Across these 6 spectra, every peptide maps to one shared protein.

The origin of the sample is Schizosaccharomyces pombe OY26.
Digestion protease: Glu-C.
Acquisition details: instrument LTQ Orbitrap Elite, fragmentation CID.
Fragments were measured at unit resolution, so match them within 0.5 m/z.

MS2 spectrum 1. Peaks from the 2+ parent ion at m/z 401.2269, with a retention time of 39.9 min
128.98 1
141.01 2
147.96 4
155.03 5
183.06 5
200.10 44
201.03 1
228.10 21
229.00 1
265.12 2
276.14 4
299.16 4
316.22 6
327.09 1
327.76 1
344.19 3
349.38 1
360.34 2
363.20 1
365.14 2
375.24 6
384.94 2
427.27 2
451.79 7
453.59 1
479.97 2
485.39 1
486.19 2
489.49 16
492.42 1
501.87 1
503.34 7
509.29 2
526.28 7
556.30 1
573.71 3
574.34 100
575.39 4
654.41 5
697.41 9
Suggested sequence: NIAQVKE - very high
Peak identities: y1 147.96, a2 200.10, b2 228.10, y2 276.14, b3 299.16, y6++ 344.19, y3 375.24, b4 427.27, y4-NH3 486.19, y4 503.34, b5-NH3 509.29, b5 526.28, y5 574.34, y5 isotope 575.39, b6 654.41

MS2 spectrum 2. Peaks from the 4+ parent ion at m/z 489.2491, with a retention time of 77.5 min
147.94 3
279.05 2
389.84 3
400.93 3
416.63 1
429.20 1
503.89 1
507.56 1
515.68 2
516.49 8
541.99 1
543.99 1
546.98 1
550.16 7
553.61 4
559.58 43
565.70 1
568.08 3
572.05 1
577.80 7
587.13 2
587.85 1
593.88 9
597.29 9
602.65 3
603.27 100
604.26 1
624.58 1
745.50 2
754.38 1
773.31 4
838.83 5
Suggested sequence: YC(cam)KRAVPMKIWIEME - very high
Peak identities: y1 147.94, y2 279.05, b6++ 389.84, b12+++ 516.49, b13+++ 559.58, b9++ 568.08, b14+++ 603.27, b13++ 838.83

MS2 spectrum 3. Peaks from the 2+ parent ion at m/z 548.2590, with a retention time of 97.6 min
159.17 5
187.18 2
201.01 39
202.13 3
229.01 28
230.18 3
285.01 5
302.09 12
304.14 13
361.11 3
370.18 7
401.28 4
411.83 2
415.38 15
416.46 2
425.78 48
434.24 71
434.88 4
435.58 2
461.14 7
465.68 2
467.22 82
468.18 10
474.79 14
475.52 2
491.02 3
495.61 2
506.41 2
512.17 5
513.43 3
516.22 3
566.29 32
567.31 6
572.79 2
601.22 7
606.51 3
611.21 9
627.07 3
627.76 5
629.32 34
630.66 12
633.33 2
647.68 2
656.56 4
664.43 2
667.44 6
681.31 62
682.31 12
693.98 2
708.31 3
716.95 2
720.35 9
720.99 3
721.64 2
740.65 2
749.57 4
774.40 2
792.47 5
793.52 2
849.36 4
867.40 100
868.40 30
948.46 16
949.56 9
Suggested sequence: DIWDVYRE - very high
Peak identities: imm. W 159.17, a2 201.01, b2 229.01, y2 304.14, b3 415.38, b3 isotope 416.46, y6++ 434.24, y3 467.22, y3 isotope 468.18, b7++ 474.79, b4-H2O 512.17, y4 566.29, y4 isotope 567.31, b5-H2O 611.21, b5 629.32, y5 681.31, y5 isotope 682.31, b6-H2O 774.40, b6 792.47, b6 isotope 793.52, y6-H2O 849.36, y6 867.40, y6 isotope 868.40, b7 948.46, b7 isotope 949.56

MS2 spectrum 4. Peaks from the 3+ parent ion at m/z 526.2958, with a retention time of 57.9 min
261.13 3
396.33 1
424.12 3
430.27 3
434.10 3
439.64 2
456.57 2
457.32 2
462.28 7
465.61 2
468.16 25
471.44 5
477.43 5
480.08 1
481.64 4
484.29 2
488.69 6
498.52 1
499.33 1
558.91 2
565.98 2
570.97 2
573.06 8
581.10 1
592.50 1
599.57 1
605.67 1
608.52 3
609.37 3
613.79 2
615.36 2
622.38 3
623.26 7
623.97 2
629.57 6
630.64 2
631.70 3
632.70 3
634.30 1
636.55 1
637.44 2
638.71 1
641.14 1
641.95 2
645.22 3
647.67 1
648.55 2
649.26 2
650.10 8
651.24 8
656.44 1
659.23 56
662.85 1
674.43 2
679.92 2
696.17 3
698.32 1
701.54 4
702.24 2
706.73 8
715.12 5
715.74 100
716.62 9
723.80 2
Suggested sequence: GEKTMTKRVLTALE - very high
Peak identities: y2 261.13, b10++ 573.06, b12-H2O++ 650.10, b12++ 659.23, b13++ 715.74

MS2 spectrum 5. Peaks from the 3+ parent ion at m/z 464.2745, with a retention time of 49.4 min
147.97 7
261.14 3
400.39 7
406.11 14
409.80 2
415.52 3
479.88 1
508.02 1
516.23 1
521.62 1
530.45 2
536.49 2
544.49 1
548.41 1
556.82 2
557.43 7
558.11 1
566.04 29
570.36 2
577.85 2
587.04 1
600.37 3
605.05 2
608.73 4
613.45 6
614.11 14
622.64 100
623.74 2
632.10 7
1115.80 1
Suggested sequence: KTMTKRVLTALE - very high
Peak identities: y1 147.97, y2 261.14, b10-H2O++ 556.82, b10++ 566.04, b11-H2O++ 613.45, b11++ 622.64, y11++ 632.10

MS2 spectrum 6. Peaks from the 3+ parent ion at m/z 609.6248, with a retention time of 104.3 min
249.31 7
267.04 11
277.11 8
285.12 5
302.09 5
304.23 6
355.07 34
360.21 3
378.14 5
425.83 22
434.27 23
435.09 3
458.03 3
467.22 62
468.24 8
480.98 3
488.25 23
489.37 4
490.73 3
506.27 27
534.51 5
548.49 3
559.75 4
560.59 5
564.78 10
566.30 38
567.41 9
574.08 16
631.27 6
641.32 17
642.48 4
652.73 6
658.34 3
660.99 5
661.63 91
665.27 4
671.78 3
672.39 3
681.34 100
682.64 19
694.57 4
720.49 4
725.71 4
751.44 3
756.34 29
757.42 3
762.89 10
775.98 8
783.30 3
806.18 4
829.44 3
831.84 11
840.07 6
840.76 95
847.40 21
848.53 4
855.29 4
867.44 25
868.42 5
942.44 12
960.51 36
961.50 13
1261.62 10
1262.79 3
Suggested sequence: LYTQPEDIWDVYRE - very high
Peak identities: b2 277.11, y2 304.23, b3-H2O 360.21, b3 378.14, y6++ 434.27, y3 467.22, y3 isotope 468.24, b8++ 480.98, b4-H2O 488.25, b4-H2O isotope 489.37, y7++ 490.73, b4 506.27, b9-H2O++ 564.78, y4 566.30, y4 isotope 567.41, b9++ 574.08, b10++ 631.27, y10++ 661.63, y5 681.34, y12++ 775.98, b7-H2O 829.44, b13-H2O++ or b13-NH3++ 831.84, b13++ 840.76, b7 847.40, b7 isotope 848.53, y6 867.44, y6 isotope 868.42, b8-H2O 942.44, b8 960.51, b8 isotope 961.50, b10 1261.62, b10 isotope 1262.79

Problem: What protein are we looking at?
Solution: Fructose-bisphosphate aldolase (fba1, P36580).

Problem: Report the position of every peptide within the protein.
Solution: NIAQVKE (152-158), YCKRAVPMKIWIEME (159-173), LYTQPEDIWDVYRE (194-207), DIWDVYRE (200-207), GEKTMTKRVLTALE (337-350), KTMTKRVLTALE (339-350).

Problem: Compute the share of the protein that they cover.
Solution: Coverage = 50/358 residues = 14%.